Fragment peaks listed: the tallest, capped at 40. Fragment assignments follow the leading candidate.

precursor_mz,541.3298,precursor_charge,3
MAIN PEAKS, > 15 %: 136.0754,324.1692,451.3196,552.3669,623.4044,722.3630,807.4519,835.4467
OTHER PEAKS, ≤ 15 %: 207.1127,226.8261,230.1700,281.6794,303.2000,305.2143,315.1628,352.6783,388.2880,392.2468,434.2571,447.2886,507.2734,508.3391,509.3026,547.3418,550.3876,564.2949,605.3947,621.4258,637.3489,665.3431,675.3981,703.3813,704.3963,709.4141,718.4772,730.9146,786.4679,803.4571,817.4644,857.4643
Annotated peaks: 451.32 is y1; 550.39 is y2; 621.43 is y3; 718.48 is y4; 434.26 is b1; 547.34 is b2; 675.40 is b3; 803.46 is b4; 305.21 is intact tag
First choice: (+304.21)-ELQQTPAVK(+304.21), very high
Theoretical neutral mass: 1620.9696 Da; Share of listed intensity explained: 20%; Taxon: Bdellovibrio bacteriovorus; Order not fixed by the main ion series: none
Likely also present: (+304.21)-SDGTGLYATK(+304.21) (3+), giving 507.27 is b2; 552.37 is y2; 564.29 is b3; 623.40 is y3; 665.34 is b4; 722.36 is b5; 786.47 is y4; 835.45 is b6

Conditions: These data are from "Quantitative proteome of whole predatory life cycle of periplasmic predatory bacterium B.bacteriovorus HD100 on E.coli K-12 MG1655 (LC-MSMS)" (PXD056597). Biological source: Bdellovibrio bacteriovorus HD100. Digestion: trypsin. Measured on Orbitrap Fusion Lumos.